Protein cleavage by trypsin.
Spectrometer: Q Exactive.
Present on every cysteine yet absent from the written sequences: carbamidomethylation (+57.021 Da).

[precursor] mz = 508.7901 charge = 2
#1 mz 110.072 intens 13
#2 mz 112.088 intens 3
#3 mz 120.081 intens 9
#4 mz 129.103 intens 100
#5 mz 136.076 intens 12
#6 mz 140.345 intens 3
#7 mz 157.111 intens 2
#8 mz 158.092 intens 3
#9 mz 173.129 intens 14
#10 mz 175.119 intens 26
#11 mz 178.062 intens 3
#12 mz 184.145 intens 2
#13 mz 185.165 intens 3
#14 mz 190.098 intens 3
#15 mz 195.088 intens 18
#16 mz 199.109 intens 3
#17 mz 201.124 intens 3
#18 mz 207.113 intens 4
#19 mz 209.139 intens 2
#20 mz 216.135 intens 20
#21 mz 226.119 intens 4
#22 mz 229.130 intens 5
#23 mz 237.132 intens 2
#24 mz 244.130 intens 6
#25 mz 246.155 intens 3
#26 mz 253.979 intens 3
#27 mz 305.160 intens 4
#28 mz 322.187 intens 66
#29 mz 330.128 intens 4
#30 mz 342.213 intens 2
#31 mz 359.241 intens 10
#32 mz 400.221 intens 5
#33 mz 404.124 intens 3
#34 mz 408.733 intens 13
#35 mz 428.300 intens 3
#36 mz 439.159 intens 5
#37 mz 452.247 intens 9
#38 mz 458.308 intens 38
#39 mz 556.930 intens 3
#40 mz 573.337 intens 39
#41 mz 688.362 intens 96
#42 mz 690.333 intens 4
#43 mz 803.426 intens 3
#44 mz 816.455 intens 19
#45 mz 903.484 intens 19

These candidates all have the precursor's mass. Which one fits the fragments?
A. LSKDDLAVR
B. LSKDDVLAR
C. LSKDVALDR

Choose B, LSKDDVLAR. Tally of matched b and y ions: 9 for A, 11 for B and 8 for C.

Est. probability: 99%
Annotated peaks: imm R-17 at 112.088; y1-17 at 158.092; a2 at 173.129; y1 at 175.119; b2 at 201.124; int SK at 216.135; y2-17 at 229.130; int KD at 244.130; y2 at 246.155; int DDV at 330.128; y3-17 at 342.213; y3 at 359.241; y7-17(2+) at 400.221; y7(2+) at 408.733; y8(2+) at 452.247; y4 at 458.308; y5 at 573.337; y6 at 688.362; y7 at 816.455; y8 at 903.484